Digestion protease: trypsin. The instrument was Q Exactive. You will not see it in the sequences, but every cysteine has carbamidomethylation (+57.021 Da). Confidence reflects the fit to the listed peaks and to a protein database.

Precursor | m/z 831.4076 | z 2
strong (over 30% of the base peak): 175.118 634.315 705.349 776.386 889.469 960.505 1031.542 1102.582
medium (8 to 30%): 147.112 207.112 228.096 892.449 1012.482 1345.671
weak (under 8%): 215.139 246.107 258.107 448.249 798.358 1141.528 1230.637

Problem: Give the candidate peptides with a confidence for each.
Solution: SSAADQAAALAAGEVSSR [99%]

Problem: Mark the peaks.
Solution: y1 +R = 175.118 | y4 +VSS = 448.249 | y6 +GE = 634.315 | y7 +A = 705.349 | y8 +A = 776.386 | y9 +L = 889.469 | y10 +A = 960.505 | y11 +A = 1031.542 | y12 +A = 1102.582 | y13 +Q = 1230.637 | y14 +D = 1345.671 | b3 +SSA = 246.107 | b3-H2O = 228.096 | internal AAD = 258.107

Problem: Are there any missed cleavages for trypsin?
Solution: None were missed.